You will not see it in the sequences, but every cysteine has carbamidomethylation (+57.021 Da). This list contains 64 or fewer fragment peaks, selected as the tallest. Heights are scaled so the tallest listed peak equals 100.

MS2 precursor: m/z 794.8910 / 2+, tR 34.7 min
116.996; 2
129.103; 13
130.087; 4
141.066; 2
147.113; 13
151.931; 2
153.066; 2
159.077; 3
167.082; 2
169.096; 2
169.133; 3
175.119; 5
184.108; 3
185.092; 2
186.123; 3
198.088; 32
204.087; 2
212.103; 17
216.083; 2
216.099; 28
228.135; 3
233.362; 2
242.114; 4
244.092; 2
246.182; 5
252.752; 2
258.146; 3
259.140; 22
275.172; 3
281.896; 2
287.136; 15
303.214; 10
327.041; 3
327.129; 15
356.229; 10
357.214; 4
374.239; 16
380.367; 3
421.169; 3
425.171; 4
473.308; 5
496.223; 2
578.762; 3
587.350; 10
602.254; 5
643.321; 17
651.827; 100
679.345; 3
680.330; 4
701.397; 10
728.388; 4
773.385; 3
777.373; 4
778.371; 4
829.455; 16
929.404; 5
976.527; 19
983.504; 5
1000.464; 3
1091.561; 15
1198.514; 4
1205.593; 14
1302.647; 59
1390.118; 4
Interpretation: ASGAPNDFQNNVQVK (99%)
Backbone bonds with an ion: 13 of 14; Protein: Protein OS-9 (OS9, Q13438); Measured neutral mass: 1587.767 Da
Fragment annotation:
129.103,y1-H2O
130.087,y1-NH3
141.066,b2-H2O
147.113,y1
159.077,b2
169.096,int(AP)
184.108,int(PN-CO)
198.088,b3-H2O
212.103,int(PN)
216.099,b3
228.135,int(VQ)
246.182,y2
259.140,a4
287.136,b4
327.129,int(PND)
356.229,y3-H2O
357.214,y3-NH3
374.239,y3
473.308,y4
587.350,y5
602.254,int(PNDFQ)
651.827,y11^2
701.397,y6
829.455,y7
976.527,y8
1091.561,y9
1198.514,b12-NH3
1205.593,y10
1302.647,y11

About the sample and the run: The sample is from Homo sapiens. Tandem mass spectra were obtained by HCD.